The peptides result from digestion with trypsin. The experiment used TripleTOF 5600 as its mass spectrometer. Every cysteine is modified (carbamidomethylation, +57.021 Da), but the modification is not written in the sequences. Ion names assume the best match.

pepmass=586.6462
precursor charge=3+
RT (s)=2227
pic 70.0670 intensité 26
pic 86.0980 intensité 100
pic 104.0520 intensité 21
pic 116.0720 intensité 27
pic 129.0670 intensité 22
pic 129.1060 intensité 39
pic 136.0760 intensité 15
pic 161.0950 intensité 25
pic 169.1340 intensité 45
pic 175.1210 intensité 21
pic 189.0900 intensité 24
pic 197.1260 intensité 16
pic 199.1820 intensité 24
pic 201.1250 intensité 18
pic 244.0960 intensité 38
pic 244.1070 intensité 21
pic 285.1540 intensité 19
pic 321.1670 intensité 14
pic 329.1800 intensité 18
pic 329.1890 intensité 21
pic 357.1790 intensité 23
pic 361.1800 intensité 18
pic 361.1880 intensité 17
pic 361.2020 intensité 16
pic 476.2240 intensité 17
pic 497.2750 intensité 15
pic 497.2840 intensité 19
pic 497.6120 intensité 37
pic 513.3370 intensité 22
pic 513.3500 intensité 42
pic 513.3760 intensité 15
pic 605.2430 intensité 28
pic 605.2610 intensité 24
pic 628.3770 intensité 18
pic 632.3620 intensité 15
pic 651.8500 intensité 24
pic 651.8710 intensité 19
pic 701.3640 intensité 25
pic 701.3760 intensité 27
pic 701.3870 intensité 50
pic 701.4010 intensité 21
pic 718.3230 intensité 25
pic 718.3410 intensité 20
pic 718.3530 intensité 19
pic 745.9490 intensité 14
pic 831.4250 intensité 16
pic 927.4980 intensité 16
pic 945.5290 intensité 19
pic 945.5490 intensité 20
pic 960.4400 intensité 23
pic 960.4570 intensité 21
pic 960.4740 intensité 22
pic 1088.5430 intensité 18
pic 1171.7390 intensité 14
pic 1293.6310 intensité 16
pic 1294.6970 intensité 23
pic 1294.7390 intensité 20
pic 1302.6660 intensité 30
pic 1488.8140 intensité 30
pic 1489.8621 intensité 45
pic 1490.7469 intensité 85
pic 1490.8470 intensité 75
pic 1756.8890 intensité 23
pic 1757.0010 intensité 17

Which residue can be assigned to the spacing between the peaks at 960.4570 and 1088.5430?
The gap comes to 128.0860. The residue that fits is lysine (K), residue mass 128.0950.

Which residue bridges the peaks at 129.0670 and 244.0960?
The distance between the peaks is 115.0290, which fits the residue mass of aspartate (D), 115.0269.

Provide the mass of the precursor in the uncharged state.
Taking the proton mass 1.00728 off the m/z and then multiplying by 3 gives 1756.917 Da.

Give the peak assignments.
y(1) (175.1210), y(3) (361.1800), y(5) (605.2610), y(6) (718.3410), y(7) (831.4250), y(8) (960.4570), y(9) (1088.5430), y(11) (1302.6660), y(11)^2+ (651.8500), y(12)^2+ (701.3870), b(2) (129.0670), b(3) (244.0960), b(4) (357.1790), b(9) (927.4980), imm L/I (86.0980)

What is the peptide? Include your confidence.
AGDIVTLKEILEDGER - 99%

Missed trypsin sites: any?
Total missed: 1 (after K8).

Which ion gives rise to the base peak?
The identity of the m/z 86.0980 peak is imm L/I: the immonium ion of leucine or isoleucine.